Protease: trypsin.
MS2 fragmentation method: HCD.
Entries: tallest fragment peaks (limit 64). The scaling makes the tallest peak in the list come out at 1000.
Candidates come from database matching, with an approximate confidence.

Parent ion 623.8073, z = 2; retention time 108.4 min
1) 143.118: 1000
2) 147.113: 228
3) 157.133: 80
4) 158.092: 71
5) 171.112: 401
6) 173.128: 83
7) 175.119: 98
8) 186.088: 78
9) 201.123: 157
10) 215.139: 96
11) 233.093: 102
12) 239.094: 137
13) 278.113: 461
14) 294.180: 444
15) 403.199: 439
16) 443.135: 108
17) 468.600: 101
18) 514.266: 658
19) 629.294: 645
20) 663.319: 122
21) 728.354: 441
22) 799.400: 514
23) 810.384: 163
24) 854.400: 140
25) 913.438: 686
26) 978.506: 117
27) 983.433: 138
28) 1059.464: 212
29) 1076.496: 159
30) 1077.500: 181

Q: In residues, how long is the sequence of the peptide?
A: 11 residues.

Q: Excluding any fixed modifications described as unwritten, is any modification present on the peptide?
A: No modifications to list.

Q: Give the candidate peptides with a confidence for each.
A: GIYNAVDGYFK
Match confidence: high, 99%

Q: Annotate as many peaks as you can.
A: a2 143.118, y1 147.113, internal-NA-CO 158.092, b2 171.112, internal-NA 186.088, internal-YN 278.113, y2 294.180, y4 514.266, y5 629.294, y6 728.354, y7 799.400, y8 913.438, y9-NH3 1059.464, y9 1076.496, y9 13C 1077.500

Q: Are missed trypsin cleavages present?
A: Zero.

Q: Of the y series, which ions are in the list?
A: y1, y2, y4, y5, y6, y7, y8 and y9.

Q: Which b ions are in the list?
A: b2.